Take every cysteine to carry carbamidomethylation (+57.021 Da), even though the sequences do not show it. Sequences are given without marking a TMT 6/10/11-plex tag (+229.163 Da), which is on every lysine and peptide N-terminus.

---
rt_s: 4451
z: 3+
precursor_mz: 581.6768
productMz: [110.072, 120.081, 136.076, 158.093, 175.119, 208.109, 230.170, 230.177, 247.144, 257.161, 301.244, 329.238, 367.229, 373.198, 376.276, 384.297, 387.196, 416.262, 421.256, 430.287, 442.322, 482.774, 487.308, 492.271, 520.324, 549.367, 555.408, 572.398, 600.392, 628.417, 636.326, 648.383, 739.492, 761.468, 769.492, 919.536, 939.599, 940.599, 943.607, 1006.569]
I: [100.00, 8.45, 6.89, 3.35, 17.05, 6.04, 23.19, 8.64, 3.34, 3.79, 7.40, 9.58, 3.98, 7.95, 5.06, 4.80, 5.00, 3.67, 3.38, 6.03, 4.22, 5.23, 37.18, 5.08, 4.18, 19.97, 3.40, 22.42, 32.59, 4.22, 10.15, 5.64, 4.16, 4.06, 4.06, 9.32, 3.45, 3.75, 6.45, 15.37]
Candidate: VTGLHSGTLQVFVR (confident)
Chemical formula: C76[13C]4H132N21[15N]O21; Calculated mass: 1742.0042 Da; Precursor mass error: +2.5 ppm; Explained intensity: 73%; Bond coverage: 11 of 13; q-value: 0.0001; From protein: Nephronectin (NPNT, Q6UXI9); Taxon: Homo sapiens; Neutral mass: 1742.009 Da; Residues whose order the peaks leave open: G7-T8, F12-V13
Assigned peaks:
- 110.072: imm(H)
- 120.081: imm(F)
- 158.093: y1-NH3
- 175.119: y1
- 230.170: intact tag
- 247.144: internal-VF
- 257.161: y2-NH3
- 301.244: a1
- 329.238: b1
- 421.256: y3
- 430.287: b2
- 482.774: b8-H2O 2+
- 487.308: b3
- 520.324: y4
- 572.398: a4
- 600.392: b4
- 648.383: y5
- 761.468: y6
- 919.536: y8
- 1006.569: y9

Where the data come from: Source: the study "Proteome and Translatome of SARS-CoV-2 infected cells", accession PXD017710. The sample comes from Homo sapiens. Sample conditions: run type: fraction series; material: cells; fraction: 8. Proteolytic enzyme: trypsin. Instrument and fragmentation method: Q Exactive HF, HCD.